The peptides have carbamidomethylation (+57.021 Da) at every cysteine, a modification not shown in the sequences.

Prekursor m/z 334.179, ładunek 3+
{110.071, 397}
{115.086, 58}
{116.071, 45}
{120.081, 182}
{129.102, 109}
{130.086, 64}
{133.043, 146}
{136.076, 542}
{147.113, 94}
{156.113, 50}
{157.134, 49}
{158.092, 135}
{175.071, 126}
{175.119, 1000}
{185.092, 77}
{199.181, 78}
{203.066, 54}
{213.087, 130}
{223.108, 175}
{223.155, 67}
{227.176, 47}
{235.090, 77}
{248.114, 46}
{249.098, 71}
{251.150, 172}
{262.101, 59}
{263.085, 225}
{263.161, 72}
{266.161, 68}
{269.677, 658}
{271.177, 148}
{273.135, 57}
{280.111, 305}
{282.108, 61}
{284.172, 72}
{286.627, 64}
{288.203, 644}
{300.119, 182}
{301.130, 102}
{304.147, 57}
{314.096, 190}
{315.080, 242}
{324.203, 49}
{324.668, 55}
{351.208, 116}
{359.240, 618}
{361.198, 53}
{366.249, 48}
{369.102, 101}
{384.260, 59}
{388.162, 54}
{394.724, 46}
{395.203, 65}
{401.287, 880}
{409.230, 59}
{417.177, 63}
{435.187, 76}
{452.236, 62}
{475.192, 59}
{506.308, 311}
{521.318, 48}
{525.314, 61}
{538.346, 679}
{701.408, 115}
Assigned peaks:
110.071  Imm-H
136.076  Imm-Y
158.092  y1-NH3
175.071  int DS-CO
175.119  y1
185.092  a2
199.181  int LL-CO
203.066  int DS
213.087  b2
223.155  int HL-CO
227.176  int LL
251.150  int HL
269.677  y4^2+
271.177  y2-NH3
273.135  int YH-CO
282.108  b3-H2O
288.203  y2
300.119  b3
301.130  int YH
351.208  y5^2+
384.260  y3-NH3
388.162  int SYH
394.724  y6^2+
401.287  y3
452.236  y7^2+
521.318  y4-NH3
538.346  y4
701.408  y5
Sequences that fit:
  PDSYHLLR, probability 99%
Calculated monoisotopic mass: 999.5138 Da
Share of listed intensity explained: 62%
Bonds covered: 7 of 7
Protein: Sodium/glucose cotransporter 2 (SLC5A2, P31639)
Taxon: Homo sapiens
Neutral mass: 999.515 Da

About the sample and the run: Sample from Homo sapiens. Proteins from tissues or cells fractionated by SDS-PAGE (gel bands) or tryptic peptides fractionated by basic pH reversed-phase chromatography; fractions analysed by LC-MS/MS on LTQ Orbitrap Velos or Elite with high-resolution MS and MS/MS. Cleaved with trypsin. Fragmentation by HCD.